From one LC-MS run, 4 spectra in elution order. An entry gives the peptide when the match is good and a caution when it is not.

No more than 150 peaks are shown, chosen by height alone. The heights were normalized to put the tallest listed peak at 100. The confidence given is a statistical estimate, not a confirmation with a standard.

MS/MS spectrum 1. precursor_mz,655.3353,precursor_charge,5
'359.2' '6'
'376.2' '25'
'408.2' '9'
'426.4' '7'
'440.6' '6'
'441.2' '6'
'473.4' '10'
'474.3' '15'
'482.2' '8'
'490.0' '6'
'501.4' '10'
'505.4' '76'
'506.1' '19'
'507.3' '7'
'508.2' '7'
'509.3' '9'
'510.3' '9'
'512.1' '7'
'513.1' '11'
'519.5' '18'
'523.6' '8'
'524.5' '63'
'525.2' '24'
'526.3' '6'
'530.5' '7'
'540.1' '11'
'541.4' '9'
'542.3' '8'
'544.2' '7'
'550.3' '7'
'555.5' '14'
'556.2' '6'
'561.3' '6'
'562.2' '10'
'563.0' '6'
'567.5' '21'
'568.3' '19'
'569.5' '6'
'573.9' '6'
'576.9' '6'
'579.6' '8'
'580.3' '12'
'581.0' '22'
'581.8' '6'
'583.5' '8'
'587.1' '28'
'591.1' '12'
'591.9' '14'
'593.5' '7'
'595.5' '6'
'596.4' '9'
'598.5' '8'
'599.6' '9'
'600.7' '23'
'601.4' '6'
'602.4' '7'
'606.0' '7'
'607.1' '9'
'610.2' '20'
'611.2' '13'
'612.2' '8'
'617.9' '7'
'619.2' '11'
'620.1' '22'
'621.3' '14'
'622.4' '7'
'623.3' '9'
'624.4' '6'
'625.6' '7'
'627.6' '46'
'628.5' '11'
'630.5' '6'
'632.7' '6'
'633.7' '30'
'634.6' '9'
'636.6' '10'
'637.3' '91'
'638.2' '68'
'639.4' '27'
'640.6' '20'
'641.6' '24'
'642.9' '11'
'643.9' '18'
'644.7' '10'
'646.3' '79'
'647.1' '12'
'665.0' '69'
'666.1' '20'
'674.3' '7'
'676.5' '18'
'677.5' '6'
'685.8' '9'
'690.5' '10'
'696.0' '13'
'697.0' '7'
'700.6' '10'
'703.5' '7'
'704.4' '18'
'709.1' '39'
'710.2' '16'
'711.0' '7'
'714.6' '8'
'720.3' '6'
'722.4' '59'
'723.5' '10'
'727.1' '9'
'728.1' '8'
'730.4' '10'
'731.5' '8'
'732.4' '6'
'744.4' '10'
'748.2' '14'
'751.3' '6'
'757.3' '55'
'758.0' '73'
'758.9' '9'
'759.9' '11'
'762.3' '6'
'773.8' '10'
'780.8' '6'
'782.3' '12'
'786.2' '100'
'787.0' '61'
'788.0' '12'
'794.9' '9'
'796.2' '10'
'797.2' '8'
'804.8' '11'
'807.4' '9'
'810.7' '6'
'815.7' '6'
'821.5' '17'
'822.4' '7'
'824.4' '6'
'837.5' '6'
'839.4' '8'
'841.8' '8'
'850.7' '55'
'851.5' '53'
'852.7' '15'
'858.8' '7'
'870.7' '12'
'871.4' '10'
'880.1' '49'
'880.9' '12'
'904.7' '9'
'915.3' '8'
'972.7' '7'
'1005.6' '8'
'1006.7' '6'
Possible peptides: {"(+229.16)-EDIHDPTYQDEEGPPPK(+229.16)LEYVWR isolated at M+1": 0.99}
Labelled peaks: 359.2 = b1 | 474.3 = b2 | 524.5 = y11+++ | 623.3 = y4 | 665.0 = b9++ | 709.1 = y9++ | 722.4 = b10++ | 786.2 = y11++ | 839.4 = b5 | 850.7 = y12++ | 880.1 = b13++

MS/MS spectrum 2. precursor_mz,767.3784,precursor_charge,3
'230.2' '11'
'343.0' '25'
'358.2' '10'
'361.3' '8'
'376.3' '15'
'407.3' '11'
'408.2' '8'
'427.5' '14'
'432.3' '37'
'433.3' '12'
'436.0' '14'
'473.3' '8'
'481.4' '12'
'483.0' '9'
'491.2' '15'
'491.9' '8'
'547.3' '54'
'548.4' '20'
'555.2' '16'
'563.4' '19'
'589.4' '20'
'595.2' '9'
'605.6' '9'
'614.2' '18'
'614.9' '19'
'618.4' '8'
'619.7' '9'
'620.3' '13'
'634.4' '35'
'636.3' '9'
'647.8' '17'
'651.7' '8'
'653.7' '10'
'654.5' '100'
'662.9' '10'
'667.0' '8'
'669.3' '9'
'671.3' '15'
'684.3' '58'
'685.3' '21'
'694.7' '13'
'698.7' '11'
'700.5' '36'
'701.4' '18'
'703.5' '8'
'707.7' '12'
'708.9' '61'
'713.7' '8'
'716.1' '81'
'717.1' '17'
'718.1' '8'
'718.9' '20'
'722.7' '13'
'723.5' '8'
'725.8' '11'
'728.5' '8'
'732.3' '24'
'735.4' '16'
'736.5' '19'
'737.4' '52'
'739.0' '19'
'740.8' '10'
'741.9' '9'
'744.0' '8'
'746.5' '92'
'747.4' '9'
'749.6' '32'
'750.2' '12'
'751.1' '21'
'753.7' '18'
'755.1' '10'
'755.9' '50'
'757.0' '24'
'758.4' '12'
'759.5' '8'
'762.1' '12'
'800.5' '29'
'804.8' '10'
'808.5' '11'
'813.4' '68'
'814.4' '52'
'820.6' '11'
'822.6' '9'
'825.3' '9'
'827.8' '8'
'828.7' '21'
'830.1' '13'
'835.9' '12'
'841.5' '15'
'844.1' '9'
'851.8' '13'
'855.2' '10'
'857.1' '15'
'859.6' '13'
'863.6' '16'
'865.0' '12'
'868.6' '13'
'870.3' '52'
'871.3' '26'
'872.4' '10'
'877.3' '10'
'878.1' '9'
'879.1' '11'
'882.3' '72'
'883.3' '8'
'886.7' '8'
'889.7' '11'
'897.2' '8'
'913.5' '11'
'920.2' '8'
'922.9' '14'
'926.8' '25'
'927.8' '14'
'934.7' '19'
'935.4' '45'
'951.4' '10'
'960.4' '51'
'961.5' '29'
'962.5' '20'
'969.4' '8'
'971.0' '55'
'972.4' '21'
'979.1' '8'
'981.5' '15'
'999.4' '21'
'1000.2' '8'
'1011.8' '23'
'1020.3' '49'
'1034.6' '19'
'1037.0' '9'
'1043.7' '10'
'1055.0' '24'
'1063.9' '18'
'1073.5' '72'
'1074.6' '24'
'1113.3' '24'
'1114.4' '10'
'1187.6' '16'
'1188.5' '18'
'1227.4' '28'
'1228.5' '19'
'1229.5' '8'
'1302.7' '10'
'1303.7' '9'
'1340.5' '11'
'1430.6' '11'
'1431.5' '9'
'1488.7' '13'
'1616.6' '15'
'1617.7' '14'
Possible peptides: {"(+229.16)-C(+125.05)NQIFINNEWHDAVSR": 0.99}
Labelled peaks: 361.3 = y3 | 432.3 = y4 | 433.3 = y4 iso1 | 547.3 = y5 | 548.4 = y5 iso1 | 555.2 = b2-NH3 | 614.2 = y10++ | 684.3 = y6 | 685.3 = y6 iso1 | 700.5 = b3 | 701.4 = b3 iso1 | 716.1 = b9++ | 813.4 = b4 | 865.0 = y14++ | 870.3 = y7 | 871.3 = y7 iso1 | 877.3 = b11++ | 935.4 = b12++ | 960.4 = b5 | 961.5 = b5 iso1 | 999.4 = y8 | 1020.3 = b14++ | 1073.5 = b6 | 1074.6 = b6 iso1 | 1187.6 = b7 | 1227.4 = y10 | 1228.5 = y10 iso1 | 1340.5 = y11 | 1430.6 = b9 | 1431.5 = b9 iso1 | 1616.6 = b10 | 1617.7 = b10 iso1

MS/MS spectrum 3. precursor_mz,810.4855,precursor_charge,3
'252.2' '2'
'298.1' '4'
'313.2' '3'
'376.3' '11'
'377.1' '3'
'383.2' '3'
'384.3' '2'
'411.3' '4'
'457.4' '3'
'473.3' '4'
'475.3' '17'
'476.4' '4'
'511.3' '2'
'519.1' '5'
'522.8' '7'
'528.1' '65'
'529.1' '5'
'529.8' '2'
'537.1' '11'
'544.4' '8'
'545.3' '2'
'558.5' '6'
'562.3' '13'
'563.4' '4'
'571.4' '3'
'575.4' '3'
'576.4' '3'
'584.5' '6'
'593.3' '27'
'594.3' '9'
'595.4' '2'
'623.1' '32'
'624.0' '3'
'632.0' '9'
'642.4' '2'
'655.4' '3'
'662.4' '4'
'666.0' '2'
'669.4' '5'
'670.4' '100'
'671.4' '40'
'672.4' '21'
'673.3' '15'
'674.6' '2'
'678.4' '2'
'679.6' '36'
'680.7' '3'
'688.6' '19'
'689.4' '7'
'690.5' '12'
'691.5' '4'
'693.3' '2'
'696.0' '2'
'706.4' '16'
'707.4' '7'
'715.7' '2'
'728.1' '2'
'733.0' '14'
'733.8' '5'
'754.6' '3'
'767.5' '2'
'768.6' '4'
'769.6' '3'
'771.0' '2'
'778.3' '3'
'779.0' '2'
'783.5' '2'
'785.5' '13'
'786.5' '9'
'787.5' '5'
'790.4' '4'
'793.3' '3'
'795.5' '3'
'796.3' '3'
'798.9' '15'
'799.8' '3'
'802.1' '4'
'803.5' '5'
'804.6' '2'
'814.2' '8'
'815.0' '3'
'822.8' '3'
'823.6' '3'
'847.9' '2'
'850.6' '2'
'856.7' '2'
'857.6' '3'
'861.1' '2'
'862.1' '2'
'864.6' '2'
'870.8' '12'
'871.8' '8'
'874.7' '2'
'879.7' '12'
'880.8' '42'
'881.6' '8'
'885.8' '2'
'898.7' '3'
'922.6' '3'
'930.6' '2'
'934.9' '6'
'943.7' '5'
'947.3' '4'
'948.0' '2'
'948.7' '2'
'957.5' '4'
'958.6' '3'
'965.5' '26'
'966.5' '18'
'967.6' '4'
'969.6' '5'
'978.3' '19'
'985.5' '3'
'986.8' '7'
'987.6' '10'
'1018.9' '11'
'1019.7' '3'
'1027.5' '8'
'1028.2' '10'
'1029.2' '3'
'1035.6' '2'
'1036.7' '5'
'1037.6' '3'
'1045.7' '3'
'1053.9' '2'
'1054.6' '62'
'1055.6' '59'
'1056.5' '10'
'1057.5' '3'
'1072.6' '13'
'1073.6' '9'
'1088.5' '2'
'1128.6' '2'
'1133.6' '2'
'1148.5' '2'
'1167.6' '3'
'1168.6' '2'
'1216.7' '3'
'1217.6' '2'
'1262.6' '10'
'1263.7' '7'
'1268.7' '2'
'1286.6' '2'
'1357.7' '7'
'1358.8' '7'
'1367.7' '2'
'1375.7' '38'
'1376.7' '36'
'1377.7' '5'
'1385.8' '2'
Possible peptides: unknown

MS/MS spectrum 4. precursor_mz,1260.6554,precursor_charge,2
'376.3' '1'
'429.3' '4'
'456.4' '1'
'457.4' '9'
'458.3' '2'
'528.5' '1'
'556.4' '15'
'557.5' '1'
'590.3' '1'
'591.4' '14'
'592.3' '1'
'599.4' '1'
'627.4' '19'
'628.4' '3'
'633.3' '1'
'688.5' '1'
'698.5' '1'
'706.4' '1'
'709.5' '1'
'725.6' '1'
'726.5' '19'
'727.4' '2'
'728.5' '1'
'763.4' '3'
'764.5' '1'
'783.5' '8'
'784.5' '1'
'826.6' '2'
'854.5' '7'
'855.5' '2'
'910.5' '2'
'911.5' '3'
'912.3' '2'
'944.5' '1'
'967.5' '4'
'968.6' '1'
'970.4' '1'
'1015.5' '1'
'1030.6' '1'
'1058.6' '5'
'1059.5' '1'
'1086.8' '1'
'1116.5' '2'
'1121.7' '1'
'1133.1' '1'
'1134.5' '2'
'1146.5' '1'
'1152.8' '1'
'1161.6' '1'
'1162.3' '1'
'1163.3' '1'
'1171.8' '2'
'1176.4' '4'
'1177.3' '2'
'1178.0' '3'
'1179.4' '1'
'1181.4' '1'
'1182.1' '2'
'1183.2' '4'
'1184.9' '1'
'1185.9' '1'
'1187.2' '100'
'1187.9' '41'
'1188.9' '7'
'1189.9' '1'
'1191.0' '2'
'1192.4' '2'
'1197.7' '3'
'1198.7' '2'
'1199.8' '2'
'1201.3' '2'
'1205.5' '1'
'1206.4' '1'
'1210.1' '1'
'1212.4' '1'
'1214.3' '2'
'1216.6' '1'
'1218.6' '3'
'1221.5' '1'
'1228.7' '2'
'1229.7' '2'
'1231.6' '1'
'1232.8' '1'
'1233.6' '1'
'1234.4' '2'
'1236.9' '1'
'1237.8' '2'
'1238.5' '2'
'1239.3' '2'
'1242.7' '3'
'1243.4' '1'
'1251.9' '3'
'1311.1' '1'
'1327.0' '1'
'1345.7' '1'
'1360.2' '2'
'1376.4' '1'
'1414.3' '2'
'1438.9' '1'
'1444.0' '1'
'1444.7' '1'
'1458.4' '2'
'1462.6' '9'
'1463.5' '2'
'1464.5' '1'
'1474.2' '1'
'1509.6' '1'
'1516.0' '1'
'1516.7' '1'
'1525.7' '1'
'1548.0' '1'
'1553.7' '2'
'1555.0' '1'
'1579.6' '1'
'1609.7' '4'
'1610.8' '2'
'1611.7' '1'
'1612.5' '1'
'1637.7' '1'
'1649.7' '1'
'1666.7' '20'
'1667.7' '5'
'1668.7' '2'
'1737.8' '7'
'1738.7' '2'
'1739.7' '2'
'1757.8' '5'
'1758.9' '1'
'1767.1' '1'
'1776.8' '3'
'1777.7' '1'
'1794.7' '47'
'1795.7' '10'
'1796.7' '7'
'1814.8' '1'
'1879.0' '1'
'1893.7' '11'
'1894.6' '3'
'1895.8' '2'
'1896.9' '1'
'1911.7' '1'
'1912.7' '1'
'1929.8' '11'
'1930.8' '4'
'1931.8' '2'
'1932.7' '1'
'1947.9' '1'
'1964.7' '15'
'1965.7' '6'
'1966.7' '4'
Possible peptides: {"(+229.16)-NIVAVGAGFC(+125.05)D(-18.01)GLGFGDNTK(+229.16)": 0.85}
Labelled peaks: 429.3 = a2 | 457.4 = b2 | 458.3 = b2 iso1 | 556.4 = b3 | 557.5 = b3 iso1 | 591.4 = y3 | 592.3 = y3 iso1 | 627.4 = b4 | 628.4 = b4 iso1 | 726.5 = b5 | 727.4 = b5 iso1 | 763.4 = y5 | 764.5 = y5 iso1 | 783.5 = b6 | 784.5 = b6 iso1 | 854.5 = b7 | 855.5 = b7 iso1 | 910.5 = y6 | 911.5 = b8 | 967.5 = y7 | 968.6 = y7 iso1 | 1058.6 = b9 | 1059.5 = b9 iso1 | 1462.6 = y11 | 1463.5 = y11 iso1 | 1553.7 = b13 | 1609.7 = y12 | 1666.7 = y13 | 1667.7 = y13 iso1 | 1737.8 = y14 | 1738.7 = y14 iso1 | 1757.8 = b15 | 1758.9 = b15 iso1 | 1776.8 = y15-H2O | 1777.7 = y15-H2O iso1 | 1794.7 = y15 | 1795.7 = y15 iso1 | 1893.7 = y16 | 1894.6 = y16 iso1 | 1929.8 = b17 | 1930.8 = b17 iso1 | 1964.7 = y17 | 1965.7 = y17 iso1

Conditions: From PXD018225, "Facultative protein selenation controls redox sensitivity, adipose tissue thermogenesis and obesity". Species of origin: Mus musculus. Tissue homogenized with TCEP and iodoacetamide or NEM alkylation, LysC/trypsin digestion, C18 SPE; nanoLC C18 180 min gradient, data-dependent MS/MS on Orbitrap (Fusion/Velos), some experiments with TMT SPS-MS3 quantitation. The protein sample was treated with trypsin for digestion. Tandem mass spectra were obtained on LTQ Orbitrap Velos by means of CID fragmentation. Fragment m/z values are accurate only to about 0.5.